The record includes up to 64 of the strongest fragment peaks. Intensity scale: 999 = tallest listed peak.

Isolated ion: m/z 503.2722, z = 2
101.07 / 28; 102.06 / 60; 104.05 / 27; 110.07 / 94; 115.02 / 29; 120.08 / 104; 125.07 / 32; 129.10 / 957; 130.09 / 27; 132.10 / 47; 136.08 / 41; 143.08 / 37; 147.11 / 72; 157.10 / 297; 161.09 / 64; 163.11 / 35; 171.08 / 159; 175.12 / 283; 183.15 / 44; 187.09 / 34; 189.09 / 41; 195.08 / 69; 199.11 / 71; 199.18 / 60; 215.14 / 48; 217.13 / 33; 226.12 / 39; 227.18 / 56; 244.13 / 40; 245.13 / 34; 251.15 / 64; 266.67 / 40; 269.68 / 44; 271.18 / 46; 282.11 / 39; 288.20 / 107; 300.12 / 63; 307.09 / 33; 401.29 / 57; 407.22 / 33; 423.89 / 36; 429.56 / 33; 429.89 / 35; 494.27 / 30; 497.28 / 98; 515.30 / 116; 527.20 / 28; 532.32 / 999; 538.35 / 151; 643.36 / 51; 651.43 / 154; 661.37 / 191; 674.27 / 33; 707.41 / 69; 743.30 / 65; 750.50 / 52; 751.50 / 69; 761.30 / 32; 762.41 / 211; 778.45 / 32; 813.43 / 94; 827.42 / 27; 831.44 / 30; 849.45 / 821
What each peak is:
175.12 y1
288.20 y2
532.32 y4
266.67 y4++
661.37 y5
762.41 y6
849.45 y7
157.10 b2
244.13 b3
271.18 y2-NH3
515.30 y4-NH3
643.36 y5-H2O
226.12 b3-H2O
129.10 a2
494.27 precursor-H2O++
161.09 ST-CO internal
171.08 ST-H2O internal
189.09 ST internal
217.13 PF-CO internal
245.13 PF internal
102.06 imm. E
120.08 imm. F
Best hit: GVSTEPFLR
Confidence: very high
Theoretical neutral mass: 1004.5291 Da; Mass error: +0.7 ppm; Bonds covered: 6 of 8; Residues the ladder does not order: G1-V2, P6-F7

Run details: Digestion protease: trypsin. These are HCD spectra acquired on Q Exactive.